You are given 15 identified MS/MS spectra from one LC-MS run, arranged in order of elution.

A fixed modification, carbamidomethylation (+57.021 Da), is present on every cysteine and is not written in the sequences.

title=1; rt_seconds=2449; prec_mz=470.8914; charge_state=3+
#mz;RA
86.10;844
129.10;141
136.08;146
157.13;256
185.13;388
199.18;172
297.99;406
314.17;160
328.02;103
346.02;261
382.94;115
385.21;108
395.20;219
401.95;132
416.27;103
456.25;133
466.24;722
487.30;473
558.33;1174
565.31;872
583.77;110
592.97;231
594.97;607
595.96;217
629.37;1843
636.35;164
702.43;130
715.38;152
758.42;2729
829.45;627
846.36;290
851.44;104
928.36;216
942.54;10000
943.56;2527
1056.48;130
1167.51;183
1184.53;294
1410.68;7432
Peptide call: YCVHNTAVAYGR (90%)
Calculated mass: 1409.6510 Da
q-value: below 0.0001
Protein match: Glutamine synthetase (glnA, A0A5E6MZZ6)
Position in protein: 240-251
Residues the ladder does not order: Y1-H4, N5-T6, Y10-R12
Fragment matches: 136.08 = immonium Y, 395.20 = y(3)+, 466.24 = y(4)+, 565.31 = y(5)+, 636.35 = y(6)+, 846.36 = b(7)+, 851.44 = y(8)+
Looks chimeric with: LAEAAAQLR, 2+, precursor 471.77. Ions: 185.13 = b(2)+, 314.17 = b(3)+, 456.25 = b(5)+, 487.30 = y(4)+, 629.37 = y(6)+, 758.42 = y(7)+, 829.45 = y(8)+

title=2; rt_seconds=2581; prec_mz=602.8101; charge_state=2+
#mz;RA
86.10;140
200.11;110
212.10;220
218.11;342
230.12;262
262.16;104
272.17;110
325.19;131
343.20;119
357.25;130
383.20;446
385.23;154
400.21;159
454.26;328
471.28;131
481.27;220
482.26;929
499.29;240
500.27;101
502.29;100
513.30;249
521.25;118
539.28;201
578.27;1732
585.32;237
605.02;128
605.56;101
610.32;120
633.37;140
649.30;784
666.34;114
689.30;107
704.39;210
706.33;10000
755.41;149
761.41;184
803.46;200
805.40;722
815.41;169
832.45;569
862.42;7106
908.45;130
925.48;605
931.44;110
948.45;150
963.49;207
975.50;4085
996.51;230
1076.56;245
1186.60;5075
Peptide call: QTIGVGAGQMSR (99%)
Calculated mass: 1203.6030 Da
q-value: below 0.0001
Protein match: Bifunctional purine biosynthesis protein PurH (purH, C3K6E0)
Position in protein: 445-456
Residues the ladder does not order: Q9-R12
Fragment matches: 86.10 = immonium L/I, 212.10 = b(2)-H2O+, 230.12 = b(2)+, 325.19 = b(3)-H2O+, 343.20 = b(3)+, 383.20 = b(4)-NH3+, 400.21 = b(4)+, 481.27 = b(5)-H2O+, 482.26 = b(5)-NH3+, 499.29 = b(5)+, 521.25 = y(4)+, 539.28 = b(6)-NH3+, 578.27 = y(5)+, 610.32 = b(7)-NH3+, 649.30 = y(6)+, 689.30 = y(7)-NH3+, 706.33 = y(7)+, 805.40 = y(8)+, 862.42 = y(9)+, 975.50 = y(10)+, 1076.56 = y(11)+

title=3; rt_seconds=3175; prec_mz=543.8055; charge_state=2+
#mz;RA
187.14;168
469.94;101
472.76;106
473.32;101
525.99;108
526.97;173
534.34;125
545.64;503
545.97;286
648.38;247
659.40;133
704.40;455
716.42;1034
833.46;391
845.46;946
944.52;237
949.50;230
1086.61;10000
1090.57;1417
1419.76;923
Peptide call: AAVEGWLKGR (90%)
Calculated mass: 1085.5982 Da
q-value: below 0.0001
Protein match: Uncharacterized protein (PS683_04800, A0A5E6VRK1)
Position in protein: 80-89
Residues the ladder does not order: L7-R10
Fragment matches: 472.76 = y(8)++, 473.32 = y(4)+, 659.40 = y(5)+, 716.42 = y(6)+, 845.46 = y(7)+, 944.52 = y(8)+, 1086.61 = prec+

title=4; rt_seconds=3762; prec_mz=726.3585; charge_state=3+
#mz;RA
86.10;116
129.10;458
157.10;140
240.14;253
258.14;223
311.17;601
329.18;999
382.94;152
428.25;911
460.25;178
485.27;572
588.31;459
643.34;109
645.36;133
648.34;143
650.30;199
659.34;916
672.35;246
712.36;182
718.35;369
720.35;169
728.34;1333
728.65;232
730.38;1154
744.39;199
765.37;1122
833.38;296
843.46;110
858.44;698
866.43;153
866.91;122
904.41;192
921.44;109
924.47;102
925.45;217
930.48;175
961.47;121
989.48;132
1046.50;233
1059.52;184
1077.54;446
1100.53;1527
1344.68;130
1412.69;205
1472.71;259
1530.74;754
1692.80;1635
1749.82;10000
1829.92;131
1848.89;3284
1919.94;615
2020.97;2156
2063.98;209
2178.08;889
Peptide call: VQSVGYGETRPVADNATEAGR (90%)
Calculated mass: 2176.0509 Da
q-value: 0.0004
Protein match: Porin (AO356_02790, A0A0N9WD85)
Position in protein: 309-329
Residues the ladder does not order: V1-T9, P11-V12, N15-R21
Fragment matches: 718.35 = y(7)+, 720.35 = prec-H2O+++, 833.38 = y(8)+, 904.41 = y(9)+, 921.44 = b(9)+, 1059.52 = b(10)-H2O+, 1077.54 = b(10)+, 1100.53 = y(11)+, 1344.68 = b(13)+

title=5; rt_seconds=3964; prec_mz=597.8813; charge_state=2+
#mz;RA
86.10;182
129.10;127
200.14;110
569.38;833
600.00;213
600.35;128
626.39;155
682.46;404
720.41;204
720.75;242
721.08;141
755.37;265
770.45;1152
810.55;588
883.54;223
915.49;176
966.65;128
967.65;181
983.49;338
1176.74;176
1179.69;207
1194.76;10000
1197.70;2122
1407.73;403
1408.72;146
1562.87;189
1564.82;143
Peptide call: EVGVKIPVVVR (90%)
Calculated mass: 1193.7496 Da
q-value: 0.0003
Protein match: Succinate--CoA ligase [ADP-forming] subunit beta (sucC, Q3KFU6)
Position in protein: 338-348
Residues the ladder does not order: E1-V2, G3-V4, P7-R11
Fragment matches: 86.10 = immonium L/I, 569.38 = y(5)+, 626.39 = b(6)+, 682.46 = y(6)+, 810.55 = y(7)+, 966.65 = y(9)+, 1194.76 = prec+

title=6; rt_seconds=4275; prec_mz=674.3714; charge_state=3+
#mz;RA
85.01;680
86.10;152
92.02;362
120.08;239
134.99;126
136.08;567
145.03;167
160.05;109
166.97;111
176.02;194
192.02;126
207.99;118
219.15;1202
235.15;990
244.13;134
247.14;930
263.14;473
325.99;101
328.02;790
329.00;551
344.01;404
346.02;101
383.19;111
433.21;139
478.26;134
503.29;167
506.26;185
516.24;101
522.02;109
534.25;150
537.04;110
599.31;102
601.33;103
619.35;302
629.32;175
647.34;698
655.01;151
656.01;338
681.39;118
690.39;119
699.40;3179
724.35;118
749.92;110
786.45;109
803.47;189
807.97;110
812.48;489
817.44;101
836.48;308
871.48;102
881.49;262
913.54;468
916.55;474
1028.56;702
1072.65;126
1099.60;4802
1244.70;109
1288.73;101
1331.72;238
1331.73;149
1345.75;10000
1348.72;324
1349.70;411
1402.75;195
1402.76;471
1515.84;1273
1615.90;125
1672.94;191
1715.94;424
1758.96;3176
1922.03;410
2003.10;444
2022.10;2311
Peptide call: VYSGVLNSGDGVINSVKGKK (90%)
Calculated mass: 2020.0953 Da
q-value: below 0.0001
Protein match: Elongation factor G (fusA, Q3K5Y5)
Position in protein: 339-358
Residues the ladder does not order: S8-K20
Fragment matches: 86.10 = immonium L/I, 136.08 = immonium Y, 235.15 = a(2)+, 244.13 = int. SGV, 263.14 = b(2)+, 506.26 = b(5)+, 601.33 = b(6)-H2O+, 619.35 = b(6)+, 749.92 = y(15)-NH3++, 807.97 = y(16)++, 836.48 = y(17)++, 871.48 = y(18)-NH3++, 1288.73 = y(13)+, 1402.76 = y(14)+, 1515.84 = y(15)+, 1758.96 = y(18)+, 1922.03 = y(19)+
Looks chimeric with: FVADTLPVEVAGK, 2+, precursor 673.37. Ions: 247.14 = b(2)+, 433.21 = b(4)+, 647.34 = b(6)+, 699.40 = y(7)+, 913.54 = y(9)+, 1028.56 = y(10)+, 1099.60 = y(11)+

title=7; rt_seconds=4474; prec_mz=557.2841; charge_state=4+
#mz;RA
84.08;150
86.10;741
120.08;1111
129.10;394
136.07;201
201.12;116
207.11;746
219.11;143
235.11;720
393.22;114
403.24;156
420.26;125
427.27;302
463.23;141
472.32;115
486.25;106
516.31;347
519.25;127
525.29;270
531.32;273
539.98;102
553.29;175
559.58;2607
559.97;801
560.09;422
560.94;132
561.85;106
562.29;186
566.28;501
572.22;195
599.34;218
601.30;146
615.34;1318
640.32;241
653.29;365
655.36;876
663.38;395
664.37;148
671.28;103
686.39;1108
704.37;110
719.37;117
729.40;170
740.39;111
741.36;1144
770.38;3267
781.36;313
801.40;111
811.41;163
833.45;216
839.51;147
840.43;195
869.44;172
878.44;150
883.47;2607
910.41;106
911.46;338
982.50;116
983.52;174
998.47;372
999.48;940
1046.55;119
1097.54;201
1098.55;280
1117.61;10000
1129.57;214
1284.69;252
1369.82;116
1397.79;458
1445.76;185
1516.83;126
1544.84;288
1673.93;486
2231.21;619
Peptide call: GKLQPTEEDVFAAVTDVHNR (99%)
Calculated mass: 2225.1077 Da
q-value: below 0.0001
Residues the ladder does not order: G1-Q4, P5-E8, V17-R20
Fragment matches: 84.08 = immonium K-NH3, 86.10 = immonium L/I, 120.08 = immonium F, 427.27 = b(4)+, 525.29 = y(4)+, 640.32 = y(5)+, 741.36 = y(6)+, 840.43 = y(7)+, 883.47 = b(8)+, 911.46 = y(8)+, 982.50 = y(9)+, 998.47 = b(9)+, 1097.54 = b(10)+, 1129.57 = y(10)+

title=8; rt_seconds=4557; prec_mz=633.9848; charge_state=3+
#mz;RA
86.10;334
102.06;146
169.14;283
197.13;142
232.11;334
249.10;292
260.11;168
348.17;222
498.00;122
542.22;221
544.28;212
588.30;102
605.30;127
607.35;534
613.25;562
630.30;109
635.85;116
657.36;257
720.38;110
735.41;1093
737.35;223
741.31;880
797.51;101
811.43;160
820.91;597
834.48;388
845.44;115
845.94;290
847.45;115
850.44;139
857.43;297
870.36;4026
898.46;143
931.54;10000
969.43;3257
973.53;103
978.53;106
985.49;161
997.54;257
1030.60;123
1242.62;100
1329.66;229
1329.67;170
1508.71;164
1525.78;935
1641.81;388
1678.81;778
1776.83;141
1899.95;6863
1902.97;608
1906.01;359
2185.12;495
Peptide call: HLCMAQEVPVQSFVVR (90%)
Calculated mass: 1898.9495 Da
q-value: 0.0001
Protein match: Probable M18 family aminopeptidase 2 (apeB, C3K0D7)
Position in protein: 354-369
Residues the ladder does not order: L2-M4, S12-R16
Fragment matches: 86.10 = immonium L/I, 102.06 = immonium E, 197.13 = int. VP, 542.22 = b(4)+, 588.30 = y(15)+++, 607.35 = y(5)+, 613.25 = b(5)+, 635.85 = y(11)-NH3++, 735.41 = y(6)+, 741.31 = b(6)+, 834.48 = y(7)+, 870.36 = b(7)+, 931.54 = y(8)+, 969.43 = b(8)+, 1030.60 = y(9)+, 1899.95 = prec+

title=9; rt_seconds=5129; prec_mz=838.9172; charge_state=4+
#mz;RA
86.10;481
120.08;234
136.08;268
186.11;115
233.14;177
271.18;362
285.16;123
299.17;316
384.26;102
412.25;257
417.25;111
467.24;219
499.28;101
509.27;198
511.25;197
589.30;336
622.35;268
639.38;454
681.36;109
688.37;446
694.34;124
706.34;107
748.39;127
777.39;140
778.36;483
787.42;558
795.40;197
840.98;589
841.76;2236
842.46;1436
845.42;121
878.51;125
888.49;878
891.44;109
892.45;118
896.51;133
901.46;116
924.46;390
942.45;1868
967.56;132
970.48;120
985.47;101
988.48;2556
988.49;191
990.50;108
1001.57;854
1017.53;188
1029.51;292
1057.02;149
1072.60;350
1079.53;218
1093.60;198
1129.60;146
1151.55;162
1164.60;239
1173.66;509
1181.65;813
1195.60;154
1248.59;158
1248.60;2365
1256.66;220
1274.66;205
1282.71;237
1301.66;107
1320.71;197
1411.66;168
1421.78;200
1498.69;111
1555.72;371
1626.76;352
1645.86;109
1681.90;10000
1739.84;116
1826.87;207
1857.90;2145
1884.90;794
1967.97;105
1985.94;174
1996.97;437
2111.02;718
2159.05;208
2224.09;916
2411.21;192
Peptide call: SLHELNTFPGVTAQPDTATAHFVFNHTMLR (90%)
Calculated mass: 3351.6459 Da
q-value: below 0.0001
Protein match: Lactoylglutathione lyase (gloA, A0A5E7SLT7)
Position in protein: 2-31
Residues the ladder does not order: S1-T7, P9-V11, T12-A13, P15-A20, V23-R30
Fragment matches: 86.10 = immonium L/I, 120.08 = immonium F, 271.18 = y(2)-NH3+, 509.27 = y(8)++, 511.25 = b(9)-H2O++, 589.30 = b(11)-H2O++, 748.39 = b(14)++, 777.39 = b(7)-H2O+, 778.36 = b(7)-NH3+, 795.40 = b(7)+, 845.42 = b(16)-H2O++, 924.46 = b(8)-H2O+, 942.45 = b(8)+, 1017.53 = y(8)+, 1079.53 = y(19)++, 1164.60 = y(9)+, 1195.60 = b(11)+, 1301.66 = y(10)+, 1857.90 = y(16)+, 1967.97 = y(17)-H2O+, 1985.94 = y(17)+, 2411.21 = y(22)+

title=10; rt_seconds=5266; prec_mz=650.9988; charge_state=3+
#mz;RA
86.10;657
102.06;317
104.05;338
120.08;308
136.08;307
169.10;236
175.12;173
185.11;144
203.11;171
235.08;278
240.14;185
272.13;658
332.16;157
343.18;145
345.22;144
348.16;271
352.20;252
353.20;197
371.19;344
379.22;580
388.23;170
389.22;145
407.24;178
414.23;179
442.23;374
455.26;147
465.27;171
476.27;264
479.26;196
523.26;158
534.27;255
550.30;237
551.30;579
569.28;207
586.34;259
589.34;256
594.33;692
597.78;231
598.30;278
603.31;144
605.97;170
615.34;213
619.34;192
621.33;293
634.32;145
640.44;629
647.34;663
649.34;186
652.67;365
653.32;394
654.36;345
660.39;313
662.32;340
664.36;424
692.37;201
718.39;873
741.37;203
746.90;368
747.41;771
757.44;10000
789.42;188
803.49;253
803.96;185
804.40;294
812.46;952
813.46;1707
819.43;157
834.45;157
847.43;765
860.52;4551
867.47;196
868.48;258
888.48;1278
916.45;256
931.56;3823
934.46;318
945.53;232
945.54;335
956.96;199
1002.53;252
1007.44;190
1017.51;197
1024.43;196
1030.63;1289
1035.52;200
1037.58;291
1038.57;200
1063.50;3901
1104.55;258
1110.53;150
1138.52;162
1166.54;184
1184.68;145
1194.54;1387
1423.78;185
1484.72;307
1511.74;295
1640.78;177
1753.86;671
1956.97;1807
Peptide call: RETFIAESEMPALMGLR (99%)
Calculated mass: 1949.9703 Da
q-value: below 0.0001
Protein match: Adenosylhomocysteinase (ahcY, C3K3G6)
Position in protein: 26-42
Residues the ladder does not order: R1-F4, M14-L16
Fragment matches: 86.10 = immonium L/I, 102.06 = immonium E, 104.05 = immonium M, 120.08 = immonium F, 175.12 = y(1)+, 379.22 = y(7)++, 476.27 = y(4)+, 523.26 = b(9)-H2O++, 534.27 = b(4)+, 589.34 = y(5)+, 597.78 = b(10)++, 647.34 = b(5)+, 660.39 = y(6)+, 718.39 = b(6)+, 757.44 = y(7)+, 819.43 = a(7)+, 847.43 = b(7)+, 888.48 = y(8)+, 916.45 = b(8)-H2O+, 934.46 = b(8)+, 1017.51 = y(9)+, 1063.50 = b(9)+, 1104.55 = y(10)+, 1166.54 = a(10)+, 1194.54 = b(10)+

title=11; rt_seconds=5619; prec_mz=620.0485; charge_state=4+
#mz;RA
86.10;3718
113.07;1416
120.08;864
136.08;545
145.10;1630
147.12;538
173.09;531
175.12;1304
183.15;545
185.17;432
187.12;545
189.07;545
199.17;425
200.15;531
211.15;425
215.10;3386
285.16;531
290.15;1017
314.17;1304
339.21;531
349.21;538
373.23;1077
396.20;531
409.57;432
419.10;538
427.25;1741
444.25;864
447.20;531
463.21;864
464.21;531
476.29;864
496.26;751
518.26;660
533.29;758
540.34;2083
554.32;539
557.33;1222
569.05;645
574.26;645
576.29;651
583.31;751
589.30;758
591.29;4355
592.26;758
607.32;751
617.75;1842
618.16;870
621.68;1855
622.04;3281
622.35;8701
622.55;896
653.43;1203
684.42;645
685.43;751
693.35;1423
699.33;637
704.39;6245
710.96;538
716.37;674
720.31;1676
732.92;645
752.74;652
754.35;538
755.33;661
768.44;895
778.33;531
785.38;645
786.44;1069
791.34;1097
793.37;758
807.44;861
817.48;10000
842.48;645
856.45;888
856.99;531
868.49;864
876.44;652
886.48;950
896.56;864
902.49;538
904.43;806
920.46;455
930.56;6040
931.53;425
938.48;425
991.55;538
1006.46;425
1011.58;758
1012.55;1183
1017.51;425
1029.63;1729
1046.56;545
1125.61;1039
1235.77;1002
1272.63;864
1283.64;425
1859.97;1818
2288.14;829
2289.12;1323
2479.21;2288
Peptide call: GMPPIPAMQEAAHELIAEQCQR (90%)
Calculated mass: 2476.1661 Da
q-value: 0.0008
Residues the ladder does not order: G1-M2, P3-I5, P6-A12, H13-E14, E18-Q19, C20-Q21
Fragment matches: 86.10 = immonium L/I, 175.12 = y(1)+, 285.16 = y(2)-H2O+, 463.21 = y(3)+, 496.26 = b(5)+, 720.31 = y(5)+, 791.34 = y(6)+, 904.43 = y(7)+, 1017.51 = y(8)+, 1283.64 = y(10)+, 2289.12 = y(20)+

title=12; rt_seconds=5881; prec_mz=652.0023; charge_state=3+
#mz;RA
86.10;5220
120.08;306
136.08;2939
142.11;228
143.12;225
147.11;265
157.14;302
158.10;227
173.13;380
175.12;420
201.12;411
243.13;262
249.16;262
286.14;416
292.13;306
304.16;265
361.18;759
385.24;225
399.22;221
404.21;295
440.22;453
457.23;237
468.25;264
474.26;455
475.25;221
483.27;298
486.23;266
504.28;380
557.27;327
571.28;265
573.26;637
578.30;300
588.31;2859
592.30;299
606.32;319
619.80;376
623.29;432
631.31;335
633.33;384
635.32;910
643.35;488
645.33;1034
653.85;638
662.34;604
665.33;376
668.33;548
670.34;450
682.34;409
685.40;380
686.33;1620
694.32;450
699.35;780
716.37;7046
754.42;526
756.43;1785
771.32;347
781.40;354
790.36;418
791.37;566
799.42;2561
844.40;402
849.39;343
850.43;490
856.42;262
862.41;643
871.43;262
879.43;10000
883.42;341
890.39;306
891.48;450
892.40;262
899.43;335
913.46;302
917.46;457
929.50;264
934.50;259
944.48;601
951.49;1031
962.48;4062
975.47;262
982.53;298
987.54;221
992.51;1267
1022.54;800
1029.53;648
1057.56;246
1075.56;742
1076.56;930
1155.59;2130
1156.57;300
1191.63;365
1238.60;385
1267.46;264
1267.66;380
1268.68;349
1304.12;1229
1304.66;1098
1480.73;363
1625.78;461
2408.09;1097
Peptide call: LGDEASLLYLYQNLGER (99%)
Calculated mass: 1952.9844 Da
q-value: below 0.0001
Protein match: Ribosomal RNA large subunit methyltransferase K/L (rlmL, Q3KFC5)
Position in protein: 323-339
Residues the ladder does not order: L1-D3, E4-S6
Fragment matches: 86.10 = immonium L/I, 136.08 = immonium Y, 175.12 = y(1)+, 286.14 = b(3)+, 292.13 = int. YQ, 304.16 = y(2)+, 361.18 = y(3)+, 385.24 = int. ASLL, 440.22 = y(7)++, 474.26 = y(4)+, 571.28 = y(5)-NH3+, 573.26 = b(6)+, 578.30 = y(9)++, 588.31 = y(5)+, 668.33 = b(7)-H2O+, 686.33 = b(7)+, 699.35 = y(6)-NH3+, 716.37 = y(6)+, 781.40 = b(8)-H2O+, 799.42 = b(8)+, 862.41 = y(7)-NH3+, 879.43 = y(7)+, 944.48 = b(9)-H2O+, 962.48 = b(9)+, 975.47 = y(8)-NH3+, 992.51 = y(8)+, 1057.56 = b(10)-H2O+, 1075.56 = b(10)+, 1076.56 = b(10)+ isotope, 1155.59 = y(9)+, 1268.68 = y(10)+, 1480.73 = b(13)+

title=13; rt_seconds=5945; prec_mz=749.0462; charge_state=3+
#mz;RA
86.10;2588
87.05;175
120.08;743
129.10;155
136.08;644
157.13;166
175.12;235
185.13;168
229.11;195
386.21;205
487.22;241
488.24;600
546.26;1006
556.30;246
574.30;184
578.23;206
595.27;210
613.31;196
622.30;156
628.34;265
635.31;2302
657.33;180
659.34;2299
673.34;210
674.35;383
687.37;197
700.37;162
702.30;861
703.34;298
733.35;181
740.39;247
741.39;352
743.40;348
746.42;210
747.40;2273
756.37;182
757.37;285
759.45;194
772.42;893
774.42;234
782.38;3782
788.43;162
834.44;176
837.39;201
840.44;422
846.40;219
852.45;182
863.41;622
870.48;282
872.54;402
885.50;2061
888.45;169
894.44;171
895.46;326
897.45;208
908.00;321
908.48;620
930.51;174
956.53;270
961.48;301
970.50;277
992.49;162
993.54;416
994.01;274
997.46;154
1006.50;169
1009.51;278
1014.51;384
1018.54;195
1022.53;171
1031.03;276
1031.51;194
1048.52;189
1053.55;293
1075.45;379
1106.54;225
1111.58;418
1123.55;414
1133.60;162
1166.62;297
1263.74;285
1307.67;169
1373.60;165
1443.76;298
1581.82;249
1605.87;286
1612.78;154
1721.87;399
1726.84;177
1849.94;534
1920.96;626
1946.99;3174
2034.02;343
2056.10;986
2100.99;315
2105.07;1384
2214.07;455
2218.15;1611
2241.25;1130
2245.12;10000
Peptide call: SPNPQDDLDYLDIPAFLRR (99%)
Calculated mass: 2244.1175 Da
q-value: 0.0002
Protein match: Cell division protein FtsZ (ftsZ, C3KDD9)
Position in protein: 380-398
Residues the ladder does not order: S1-P2, L8-D9, Y10-D12, P14-R18
Fragment matches: 86.10 = immonium L/I, 87.05 = immonium N, 120.08 = immonium F, 136.08 = immonium Y, 175.12 = y(1)+, 746.42 = y(12)++, 759.45 = y(6)+, 852.45 = y(14)-H2O++, 872.54 = y(7)+, 1031.03 = y(17)++, 1263.74 = y(10)+, 1373.60 = b(12)+, 1721.87 = y(14)+, 1849.94 = y(15)+, 1946.99 = y(16)+, 2245.12 = prec+
Looks chimeric with: MMRPGEPPTKDAAETLFNNLFFSPER, 4+, precursor 749.62. Ions: 488.24 = y(4)+, 635.31 = y(5)+, 702.30 = b(6)+, 782.38 = y(6)+, 895.46 = y(7)+, 997.46 = b(9)+, 1009.51 = y(8)+, 1123.55 = y(9)+, 2214.07 = b(20)+

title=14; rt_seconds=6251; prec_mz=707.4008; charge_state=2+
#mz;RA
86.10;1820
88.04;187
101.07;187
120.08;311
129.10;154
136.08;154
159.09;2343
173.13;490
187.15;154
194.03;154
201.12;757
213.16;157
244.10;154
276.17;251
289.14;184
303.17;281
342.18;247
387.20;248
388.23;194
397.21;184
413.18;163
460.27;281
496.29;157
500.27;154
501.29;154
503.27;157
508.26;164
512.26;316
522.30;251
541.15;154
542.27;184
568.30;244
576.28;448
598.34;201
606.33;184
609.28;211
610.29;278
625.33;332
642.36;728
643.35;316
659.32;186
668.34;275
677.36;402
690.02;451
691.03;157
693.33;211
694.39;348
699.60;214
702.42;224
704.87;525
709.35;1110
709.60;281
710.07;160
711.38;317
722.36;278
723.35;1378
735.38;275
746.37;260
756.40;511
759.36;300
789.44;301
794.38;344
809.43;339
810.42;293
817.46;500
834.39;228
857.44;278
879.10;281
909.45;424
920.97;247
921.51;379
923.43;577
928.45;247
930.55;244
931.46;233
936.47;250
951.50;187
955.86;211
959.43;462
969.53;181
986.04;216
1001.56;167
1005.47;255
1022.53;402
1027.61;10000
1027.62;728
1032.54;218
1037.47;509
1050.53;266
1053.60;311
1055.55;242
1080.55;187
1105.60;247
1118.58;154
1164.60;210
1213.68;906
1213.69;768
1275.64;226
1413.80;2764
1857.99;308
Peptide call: SLWPLDLETIVK (90%)
Calculated mass: 1412.7915 Da
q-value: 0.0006
Residues the ladder does not order: S1-L2, D6-T9, I10-K12
Fragment matches: 86.10 = immonium L/I, 88.04 = immonium D, 129.10 = y(1)-H2O+, 159.09 = immonium W, 173.13 = a(2)+, 201.12 = b(2)+, 387.20 = b(3)+, 568.30 = int. PLDLE, 598.34 = y(10)-H2O++, 817.46 = y(7)+, 930.55 = y(8)+, 936.47 = b(8)-H2O+, 1027.61 = y(9)+, 1055.55 = b(9)+, 1213.68 = y(10)+, 1413.80 = prec+

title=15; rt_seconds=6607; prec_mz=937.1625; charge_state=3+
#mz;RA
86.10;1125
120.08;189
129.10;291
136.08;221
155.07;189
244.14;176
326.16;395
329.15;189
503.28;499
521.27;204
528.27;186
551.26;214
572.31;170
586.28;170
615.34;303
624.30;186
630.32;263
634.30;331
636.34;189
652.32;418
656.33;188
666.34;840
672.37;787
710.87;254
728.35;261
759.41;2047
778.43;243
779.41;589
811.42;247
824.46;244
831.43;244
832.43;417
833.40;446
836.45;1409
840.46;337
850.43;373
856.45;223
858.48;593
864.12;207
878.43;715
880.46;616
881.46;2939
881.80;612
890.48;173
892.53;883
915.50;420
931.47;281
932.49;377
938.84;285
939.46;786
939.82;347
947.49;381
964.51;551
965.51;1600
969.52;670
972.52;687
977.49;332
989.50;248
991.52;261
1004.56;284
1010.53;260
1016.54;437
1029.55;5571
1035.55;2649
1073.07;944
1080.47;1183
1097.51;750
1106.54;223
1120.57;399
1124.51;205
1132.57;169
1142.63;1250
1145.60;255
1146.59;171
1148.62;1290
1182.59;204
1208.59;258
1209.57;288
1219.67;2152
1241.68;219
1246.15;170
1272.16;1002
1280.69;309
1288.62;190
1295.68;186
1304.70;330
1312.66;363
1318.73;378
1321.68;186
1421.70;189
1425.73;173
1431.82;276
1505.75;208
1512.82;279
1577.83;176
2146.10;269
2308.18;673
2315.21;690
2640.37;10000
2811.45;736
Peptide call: GLPPMPQTPESDKLVAIAQGIYGELGK (90%)
Calculated mass: 2808.4732 Da
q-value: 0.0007
Residues the ladder does not order: G1-L2, P3-K13, G20-I21, G23-K27
Fragment matches: 86.10 = immonium L/I, 129.10 = y(1)-H2O+, 136.08 = immonium Y, 503.28 = y(5)+, 666.34 = y(6)+, 831.43 = b(16)++, 836.45 = y(8)+, 880.46 = y(25)+++, 931.47 = prec-NH3+++, 947.49 = y(9)-NH3+, 964.51 = y(9)+, 1035.55 = y(10)+, 1145.60 = b(22)-NH3++, 1148.62 = y(11)+, 1219.67 = y(12)+, 1318.73 = y(13)+, 1431.82 = y(14)+
Looks chimeric with: M(ox)VVRQPLELTETVEKFDIYVTVIGGGVSGQAGAIR, 4+, precursor 938.00. Ions: 672.37 = y(7)+, 759.41 = y(8)+, 858.48 = y(9)+, 915.50 = y(10)+, 969.52 = b(8)+, 972.52 = y(11)+, 1029.55 = y(12)+, 2308.18 = b(19)+

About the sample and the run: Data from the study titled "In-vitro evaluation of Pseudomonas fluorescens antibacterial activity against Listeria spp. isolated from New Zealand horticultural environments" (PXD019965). The biological source of the sample is Pseudomonas fluorescens. The sample: material: cells; medium: BHI broth; time: 24 h growth; extract: whole-cell lysate, tryptic digest. The sample was digested using trypsin. The peptides were measured on TripleTOF 6600.